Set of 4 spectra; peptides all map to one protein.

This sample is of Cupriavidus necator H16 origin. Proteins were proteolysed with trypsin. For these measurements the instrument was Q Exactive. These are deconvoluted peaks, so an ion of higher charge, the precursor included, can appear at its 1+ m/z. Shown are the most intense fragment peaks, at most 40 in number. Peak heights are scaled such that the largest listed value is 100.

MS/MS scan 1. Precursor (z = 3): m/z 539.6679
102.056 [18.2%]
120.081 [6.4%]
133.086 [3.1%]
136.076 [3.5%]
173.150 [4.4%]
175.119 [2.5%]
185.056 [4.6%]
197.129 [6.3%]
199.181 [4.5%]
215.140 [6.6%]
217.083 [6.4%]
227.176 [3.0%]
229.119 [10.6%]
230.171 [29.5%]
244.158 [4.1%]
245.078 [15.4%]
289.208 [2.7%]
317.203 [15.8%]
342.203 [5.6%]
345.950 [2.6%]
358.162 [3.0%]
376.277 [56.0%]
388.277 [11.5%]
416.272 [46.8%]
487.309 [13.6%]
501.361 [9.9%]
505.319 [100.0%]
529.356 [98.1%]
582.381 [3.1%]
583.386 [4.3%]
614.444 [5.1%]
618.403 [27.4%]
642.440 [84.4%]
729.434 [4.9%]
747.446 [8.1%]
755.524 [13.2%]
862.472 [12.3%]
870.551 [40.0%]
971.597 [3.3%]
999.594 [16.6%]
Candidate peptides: {"[TMT6plex]-SVILLDEIEK[TMT6plex]": 0.99}
Fragment annotation:
102.056 [18.2%] (E immonium)
120.081 [6.4%] (n/a)
133.086 [3.1%] (n/a)
136.076 [3.5%] (n/a)
173.150 [4.4%] (n/a)
175.119 [2.5%] (n/a)
185.056 [4.6%] (n/a)
197.129 [6.3%] (n/a)
199.181 [4.5%] (internal IL-CO)
215.140 [6.6%] (n/a)
217.083 [6.4%] (internal DE-CO)
227.176 [3.0%] (internal IL)
229.119 [10.6%] (internal LD)
230.171 [29.5%] (intact tag)
244.158 [4.1%] (y2-H2O++)
245.078 [15.4%] (internal DE)
289.208 [2.7%] (a1)
317.203 [15.8%] (b1)
342.203 [5.6%] (internal LLD)
345.950 [2.6%] (n/a)
358.162 [3.0%] (internal LDE)
376.277 [56.0%] (y1)
388.277 [11.5%] (a2)
416.272 [46.8%] (b2)
487.309 [13.6%] (y2-H2O)
501.361 [9.9%] (a3)
505.319 [100.0%] (y2)
529.356 [98.1%] (b3)
582.381 [3.1%] (n/a)
583.386 [4.3%] (n/a)
614.444 [5.1%] (a4)
618.403 [27.4%] (y3)
642.440 [84.4%] (b4)
729.434 [4.9%] (y4-H2O)
747.446 [8.1%] (y4)
755.524 [13.2%] (b5)
862.472 [12.3%] (y5)
870.551 [40.0%] (b6)
971.597 [3.3%] (a7)
999.594 [16.6%] (b7)

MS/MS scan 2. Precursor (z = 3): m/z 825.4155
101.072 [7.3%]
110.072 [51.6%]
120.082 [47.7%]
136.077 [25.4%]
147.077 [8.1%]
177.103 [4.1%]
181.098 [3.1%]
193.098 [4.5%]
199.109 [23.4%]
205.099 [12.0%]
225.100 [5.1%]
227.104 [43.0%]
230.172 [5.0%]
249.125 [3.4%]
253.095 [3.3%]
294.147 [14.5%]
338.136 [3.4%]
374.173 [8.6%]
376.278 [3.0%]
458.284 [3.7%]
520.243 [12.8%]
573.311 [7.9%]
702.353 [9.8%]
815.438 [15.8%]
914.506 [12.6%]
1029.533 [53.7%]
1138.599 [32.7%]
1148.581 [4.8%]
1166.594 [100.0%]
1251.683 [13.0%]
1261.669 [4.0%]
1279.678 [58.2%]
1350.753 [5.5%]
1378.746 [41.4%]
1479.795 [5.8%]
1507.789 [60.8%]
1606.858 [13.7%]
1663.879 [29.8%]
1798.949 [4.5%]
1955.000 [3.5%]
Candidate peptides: {"[TMT6plex]-LDDELVDHLVEVGYQPEFGA": 0.99}
Fragment annotation:
101.072 [7.3%] (Q immonium)
110.072 [51.6%] (H immonium)
120.082 [47.7%] (F immonium)
136.077 [25.4%] (Y immonium)
147.077 [8.1%] (y2)
177.103 [4.1%] (internal FG-CO)
181.098 [3.1%] (n/a)
193.098 [4.5%] (n/a)
199.109 [23.4%] (internal PE-CO)
205.099 [12.0%] (internal FG)
225.100 [5.1%] (internal DH-CO)
227.104 [43.0%] (internal PE)
230.172 [5.0%] (intact tag)
249.125 [3.4%] (n/a)
253.095 [3.3%] (internal DH)
294.147 [14.5%] (y3)
338.136 [3.4%] (n/a)
374.173 [8.6%] (internal PEF)
376.278 [3.0%] (n/a)
458.284 [3.7%] (b2)
520.243 [12.8%] (y5)
573.311 [7.9%] (b3)
702.353 [9.8%] (b4)
815.438 [15.8%] (b5)
914.506 [12.6%] (b6)
1029.533 [53.7%] (b7)
1138.599 [32.7%] (a8)
1148.581 [4.8%] (b8-H2O)
1166.594 [100.0%] (b8)
1251.683 [13.0%] (a9)
1261.669 [4.0%] (b9-H2O)
1279.678 [58.2%] (b9)
1350.753 [5.5%] (a10)
1378.746 [41.4%] (b10)
1479.795 [5.8%] (a11)
1507.789 [60.8%] (b11)
1606.858 [13.7%] (b12)
1663.879 [29.8%] (b13)
1798.949 [4.5%] (n/a)
1955.000 [3.5%] (b15)

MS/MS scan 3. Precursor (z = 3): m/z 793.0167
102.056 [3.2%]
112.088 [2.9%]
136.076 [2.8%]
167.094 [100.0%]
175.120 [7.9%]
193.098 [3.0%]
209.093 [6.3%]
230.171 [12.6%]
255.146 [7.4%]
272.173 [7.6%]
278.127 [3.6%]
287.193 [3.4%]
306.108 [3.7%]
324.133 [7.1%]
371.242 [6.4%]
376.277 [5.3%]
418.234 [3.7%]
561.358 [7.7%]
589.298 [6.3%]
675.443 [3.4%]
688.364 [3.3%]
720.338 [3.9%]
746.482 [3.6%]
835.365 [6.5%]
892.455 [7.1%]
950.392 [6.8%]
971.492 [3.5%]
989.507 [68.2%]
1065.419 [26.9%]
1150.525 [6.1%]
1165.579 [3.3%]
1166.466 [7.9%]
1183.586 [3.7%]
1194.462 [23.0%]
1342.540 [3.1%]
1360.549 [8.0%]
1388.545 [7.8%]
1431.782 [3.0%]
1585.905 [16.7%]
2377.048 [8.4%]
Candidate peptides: {"[TMT6plex]-GMGGGMDDDEH[Carbamidomethyl]PGFSTEVPR": 0.90}
Fragment annotation:
102.056 [3.2%] (E immonium)
112.088 [2.9%] (R-NH3 immonium)
136.076 [2.8%] (n/a)
167.094 [100.0%] (n/a)
175.120 [7.9%] (y1)
193.098 [3.0%] (n/a)
209.093 [6.3%] (n/a)
230.171 [12.6%] (intact tag)
255.146 [7.4%] (y2-NH3)
272.173 [7.6%] (y2)
278.127 [3.6%] (n/a)
287.193 [3.4%] (b1)
306.108 [3.7%] (n/a)
324.133 [7.1%] (internal EH[Carbamidomethyl])
371.242 [6.4%] (y3)
376.277 [5.3%] (n/a)
418.234 [3.7%] (b2)
561.358 [7.7%] (n/a)
589.298 [6.3%] (b5)
675.443 [3.4%] (n/a)
688.364 [3.3%] (y6)
720.338 [3.9%] (b6)
746.482 [3.6%] (n/a)
835.365 [6.5%] (b7)
892.455 [7.1%] (y8)
950.392 [6.8%] (b8)
971.492 [3.5%] (y9-H2O)
989.507 [68.2%] (y9)
1065.419 [26.9%] (b9)
1150.525 [6.1%] (n/a)
1165.579 [3.3%] (y10-H2O)
1166.466 [7.9%] (a10)
1183.586 [3.7%] (y10)
1194.462 [23.0%] (b10)
1342.540 [3.1%] (n/a)
1360.549 [8.0%] (a11)
1388.545 [7.8%] (b11)
1431.782 [3.0%] (n/a)
1585.905 [16.7%] (n/a)
2377.048 [8.4%] (prec)

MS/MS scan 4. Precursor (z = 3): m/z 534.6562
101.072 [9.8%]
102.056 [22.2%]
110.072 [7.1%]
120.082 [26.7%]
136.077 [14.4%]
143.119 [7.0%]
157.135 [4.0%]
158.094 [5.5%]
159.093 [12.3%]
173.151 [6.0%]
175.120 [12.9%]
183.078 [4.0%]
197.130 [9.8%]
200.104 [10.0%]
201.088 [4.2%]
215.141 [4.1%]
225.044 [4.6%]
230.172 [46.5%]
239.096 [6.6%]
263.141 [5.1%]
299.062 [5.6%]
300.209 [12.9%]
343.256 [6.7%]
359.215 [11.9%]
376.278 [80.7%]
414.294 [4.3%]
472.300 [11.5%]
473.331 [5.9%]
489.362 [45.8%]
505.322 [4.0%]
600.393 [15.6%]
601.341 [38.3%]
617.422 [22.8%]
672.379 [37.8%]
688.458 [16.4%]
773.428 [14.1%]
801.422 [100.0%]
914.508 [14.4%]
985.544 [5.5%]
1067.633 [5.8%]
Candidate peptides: {"[TMT6plex]-ELEAEIAQLK[TMT6plex]": 0.99}
Fragment annotation:
101.072 [9.8%] (Q immonium)
102.056 [22.2%] (E immonium)
110.072 [7.1%] (n/a)
120.082 [26.7%] (n/a)
136.077 [14.4%] (n/a)
143.119 [7.0%] (n/a)
157.135 [4.0%] (n/a)
158.094 [5.5%] (n/a)
159.093 [12.3%] (n/a)
173.151 [6.0%] (n/a)
175.120 [12.9%] (n/a)
183.078 [4.0%] (internal EA-H2O)
197.130 [9.8%] (n/a)
200.104 [10.0%] (internal AQ)
201.088 [4.2%] (internal EA)
215.141 [4.1%] (n/a)
225.044 [4.6%] (n/a)
230.172 [46.5%] (intact tag)
239.096 [6.6%] (n/a)
263.141 [5.1%] (n/a)
299.062 [5.6%] (n/a)
300.209 [12.9%] (n/a)
343.256 [6.7%] (n/a)
359.215 [11.9%] (b1)
376.278 [80.7%] (y1)
414.294 [4.3%] (n/a)
472.300 [11.5%] (b2)
473.331 [5.9%] (n/a)
489.362 [45.8%] (y2)
505.322 [4.0%] (n/a)
600.393 [15.6%] (y3-NH3)
601.341 [38.3%] (b3)
617.422 [22.8%] (y3)
672.379 [37.8%] (b4)
688.458 [16.4%] (y4)
773.428 [14.1%] (a5)
801.422 [100.0%] (b5)
914.508 [14.4%] (b6)
985.544 [5.5%] (b7)
1067.633 [5.8%] (n/a)

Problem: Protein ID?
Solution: ATP-dependent Clp protease ATP-binding subunit (clpC2, Q0K1F3).

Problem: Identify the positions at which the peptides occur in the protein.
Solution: GMGGGMDDDEHPGFSTEVPR (63-82), ELEAEIAQLK (502-511), SVILLDEIEK (699-708), LDDELVDHLVEVGYQPEFGA (827-846).

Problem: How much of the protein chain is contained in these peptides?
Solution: 60 of 924 residues covered (6%).